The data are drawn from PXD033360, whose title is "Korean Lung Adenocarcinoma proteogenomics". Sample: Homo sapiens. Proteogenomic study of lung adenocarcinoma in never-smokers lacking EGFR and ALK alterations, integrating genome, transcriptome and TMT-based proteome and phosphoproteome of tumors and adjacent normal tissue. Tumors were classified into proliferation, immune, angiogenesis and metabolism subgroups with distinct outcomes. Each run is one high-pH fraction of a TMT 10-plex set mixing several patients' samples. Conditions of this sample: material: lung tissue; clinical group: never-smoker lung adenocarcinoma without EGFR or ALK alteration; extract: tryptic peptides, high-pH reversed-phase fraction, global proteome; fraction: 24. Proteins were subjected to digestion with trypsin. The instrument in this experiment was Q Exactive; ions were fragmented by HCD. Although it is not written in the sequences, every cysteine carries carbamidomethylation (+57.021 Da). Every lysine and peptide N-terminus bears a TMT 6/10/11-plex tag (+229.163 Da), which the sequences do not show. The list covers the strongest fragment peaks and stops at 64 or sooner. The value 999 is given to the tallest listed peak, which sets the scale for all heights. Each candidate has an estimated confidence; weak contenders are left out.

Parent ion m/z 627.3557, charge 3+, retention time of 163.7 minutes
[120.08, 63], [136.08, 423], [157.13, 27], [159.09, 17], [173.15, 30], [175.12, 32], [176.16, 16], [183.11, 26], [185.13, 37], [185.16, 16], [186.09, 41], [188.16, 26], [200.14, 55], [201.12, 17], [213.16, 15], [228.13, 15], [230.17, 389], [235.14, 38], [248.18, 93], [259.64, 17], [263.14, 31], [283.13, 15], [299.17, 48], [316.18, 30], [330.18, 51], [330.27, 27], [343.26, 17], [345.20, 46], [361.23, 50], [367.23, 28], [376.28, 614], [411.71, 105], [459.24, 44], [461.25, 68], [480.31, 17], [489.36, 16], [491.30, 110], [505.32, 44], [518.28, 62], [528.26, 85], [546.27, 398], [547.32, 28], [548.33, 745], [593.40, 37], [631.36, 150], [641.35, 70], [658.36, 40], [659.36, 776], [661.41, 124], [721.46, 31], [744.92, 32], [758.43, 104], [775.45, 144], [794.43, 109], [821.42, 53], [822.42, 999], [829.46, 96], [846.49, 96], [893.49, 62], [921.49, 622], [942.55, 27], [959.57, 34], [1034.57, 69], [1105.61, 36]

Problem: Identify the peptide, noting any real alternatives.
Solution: DNSIYVLANLGDK
P(correct): 99%

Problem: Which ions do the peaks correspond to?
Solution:
822.42	b5
659.36	b4
548.33	y3
921.49	b6
376.28	y1
136.08	imm(Y)
546.27	b3
230.17	cleaved tag
631.36	a4
775.45	y5
661.41	y4
491.30	y2
794.43	a5
758.43	y5-NH3
829.46	y6-NH3
846.49	y6
528.26	b3-H2O
641.35	b4-H2O
1034.57	b7
893.49	a6
518.28	a3
200.14	internal NL-CO
299.17	internal LAN
345.20	b1
459.24	b2
186.09	internal AN
235.14	internal YV-CO
185.13	internal LA
1105.61	b8
959.57	y7
263.14	internal YV
157.13	internal LA-CO
942.55	y7-NH3
183.11	internal SI-H2O
201.12	internal SI
185.16	internal VL-CO
213.16	internal VL
228.13	internal NL

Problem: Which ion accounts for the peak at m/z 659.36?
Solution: At m/z 659.36 the ion is b4, which denotes the first 4 residues (DNSI), charge 1+.

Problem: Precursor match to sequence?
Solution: The m/z should be 627.3558 in theory, so the error is -0.2 ppm.